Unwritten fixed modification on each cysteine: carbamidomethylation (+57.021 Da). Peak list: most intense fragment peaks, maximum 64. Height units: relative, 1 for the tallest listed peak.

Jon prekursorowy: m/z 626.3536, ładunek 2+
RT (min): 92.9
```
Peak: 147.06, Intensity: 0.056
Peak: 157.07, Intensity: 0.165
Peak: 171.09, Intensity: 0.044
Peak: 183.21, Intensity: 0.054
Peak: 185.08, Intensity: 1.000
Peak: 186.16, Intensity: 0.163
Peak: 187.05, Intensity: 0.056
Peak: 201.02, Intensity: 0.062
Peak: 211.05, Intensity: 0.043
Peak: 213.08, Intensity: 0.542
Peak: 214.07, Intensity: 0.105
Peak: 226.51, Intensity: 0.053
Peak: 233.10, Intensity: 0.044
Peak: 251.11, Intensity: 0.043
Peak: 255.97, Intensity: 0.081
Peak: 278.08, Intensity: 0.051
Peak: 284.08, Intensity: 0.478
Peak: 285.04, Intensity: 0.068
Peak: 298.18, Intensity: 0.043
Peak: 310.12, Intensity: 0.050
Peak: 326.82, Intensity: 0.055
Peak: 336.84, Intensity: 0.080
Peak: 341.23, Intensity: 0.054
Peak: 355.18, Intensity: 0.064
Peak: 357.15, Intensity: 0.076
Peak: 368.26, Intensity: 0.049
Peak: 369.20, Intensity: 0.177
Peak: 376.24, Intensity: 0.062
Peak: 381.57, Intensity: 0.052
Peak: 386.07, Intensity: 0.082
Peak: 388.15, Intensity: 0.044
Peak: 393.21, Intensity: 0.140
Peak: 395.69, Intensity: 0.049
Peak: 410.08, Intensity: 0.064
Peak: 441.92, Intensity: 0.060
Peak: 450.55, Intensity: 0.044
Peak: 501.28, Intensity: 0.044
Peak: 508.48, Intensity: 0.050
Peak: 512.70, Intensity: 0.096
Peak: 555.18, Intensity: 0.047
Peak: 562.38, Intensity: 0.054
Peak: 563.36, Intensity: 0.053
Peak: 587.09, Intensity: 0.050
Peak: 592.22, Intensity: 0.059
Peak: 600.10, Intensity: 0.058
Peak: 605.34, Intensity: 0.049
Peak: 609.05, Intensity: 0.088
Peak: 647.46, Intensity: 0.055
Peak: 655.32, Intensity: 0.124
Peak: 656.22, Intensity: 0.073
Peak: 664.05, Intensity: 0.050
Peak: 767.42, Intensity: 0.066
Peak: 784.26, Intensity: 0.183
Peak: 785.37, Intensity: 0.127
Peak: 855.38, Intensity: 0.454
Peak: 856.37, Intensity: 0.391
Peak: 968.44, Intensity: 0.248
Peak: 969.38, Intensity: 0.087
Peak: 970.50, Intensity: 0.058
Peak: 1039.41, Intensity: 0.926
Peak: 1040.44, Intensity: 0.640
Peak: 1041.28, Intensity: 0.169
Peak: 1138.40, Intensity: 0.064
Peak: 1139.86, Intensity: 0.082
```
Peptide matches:
1. IVALAEFDFVK - 0.99
Modifications: none; Monoisotopic mass: 1250.6911 Da; Intensity explained: 58%; Bond coverage: 7 of 10; Protein: Glutamate dehydrogenase (gluD, D6GU59); Protein positions: 238-248; Protein's organism: Filifactor alocis; Neutral mass: 1250.693 Da
Peaks accounted for:
```
Peak: 147.06, Intensity: 0.056 = y1
Peak: 157.07, Intensity: 0.165 = ?
Peak: 171.09, Intensity: 0.044 = ?
Peak: 183.21, Intensity: 0.054 = ?
Peak: 185.08, Intensity: 1.000 = a2
Peak: 186.16, Intensity: 0.163 = ?
Peak: 187.05, Intensity: 0.056 = ?
Peak: 201.02, Intensity: 0.062 = ?
Peak: 211.05, Intensity: 0.043 = ?
Peak: 213.08, Intensity: 0.542 = b2
Peak: 214.07, Intensity: 0.105 = ?
Peak: 226.51, Intensity: 0.053 = ?
Peak: 233.10, Intensity: 0.044 = ?
Peak: 251.11, Intensity: 0.043 = ?
Peak: 255.97, Intensity: 0.081 = ?
Peak: 278.08, Intensity: 0.051 = ?
Peak: 284.08, Intensity: 0.478 = b3
Peak: 285.04, Intensity: 0.068 = ?
Peak: 298.18, Intensity: 0.043 = ?
Peak: 310.12, Intensity: 0.050 = ?
Peak: 326.82, Intensity: 0.055 = ?
Peak: 336.84, Intensity: 0.080 = ?
Peak: 341.23, Intensity: 0.054 = ?
Peak: 355.18, Intensity: 0.064 = ?
Peak: 357.15, Intensity: 0.076 = ?
Peak: 368.26, Intensity: 0.049 = ?
Peak: 369.20, Intensity: 0.177 = a4
Peak: 376.24, Intensity: 0.062 = y3-NH3
Peak: 381.57, Intensity: 0.052 = ?
Peak: 386.07, Intensity: 0.082 = ?
Peak: 388.15, Intensity: 0.044 = ?
Peak: 393.21, Intensity: 0.140 = y3
Peak: 395.69, Intensity: 0.049 = ?
Peak: 410.08, Intensity: 0.064 = ?
Peak: 441.92, Intensity: 0.060 = ?
Peak: 450.55, Intensity: 0.044 = ?
Peak: 501.28, Intensity: 0.044 = ?
Peak: 508.48, Intensity: 0.050 = ?
Peak: 512.70, Intensity: 0.096 = ?
Peak: 555.18, Intensity: 0.047 = ?
Peak: 562.38, Intensity: 0.054 = ?
Peak: 563.36, Intensity: 0.053 = ?
Peak: 587.09, Intensity: 0.050 = ?
Peak: 592.22, Intensity: 0.059 = ?
Peak: 600.10, Intensity: 0.058 = ?
Peak: 605.34, Intensity: 0.049 = ?
Peak: 609.05, Intensity: 0.088 = ?
Peak: 647.46, Intensity: 0.055 = ?
Peak: 655.32, Intensity: 0.124 = y5
Peak: 656.22, Intensity: 0.073 = ?
Peak: 664.05, Intensity: 0.050 = ?
Peak: 767.42, Intensity: 0.066 = ?
Peak: 784.26, Intensity: 0.183 = y6
Peak: 785.37, Intensity: 0.127 = ?
Peak: 855.38, Intensity: 0.454 = y7
Peak: 856.37, Intensity: 0.391 = ?
Peak: 968.44, Intensity: 0.248 = y8
Peak: 969.38, Intensity: 0.087 = y8 M+1
Peak: 970.50, Intensity: 0.058 = ?
Peak: 1039.41, Intensity: 0.926 = y9
Peak: 1040.44, Intensity: 0.640 = y9 M+1
Peak: 1041.28, Intensity: 0.169 = ?
Peak: 1138.40, Intensity: 0.064 = ?
Peak: 1139.86, Intensity: 0.082 = ?
```

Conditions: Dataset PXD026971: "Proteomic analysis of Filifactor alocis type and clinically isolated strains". Species: Filifactor alocis. Protein cleavage by trypsin. Instrument: Orbitrap Fusion, HCD. Expect fragment mass errors of up to 0.5 m/z.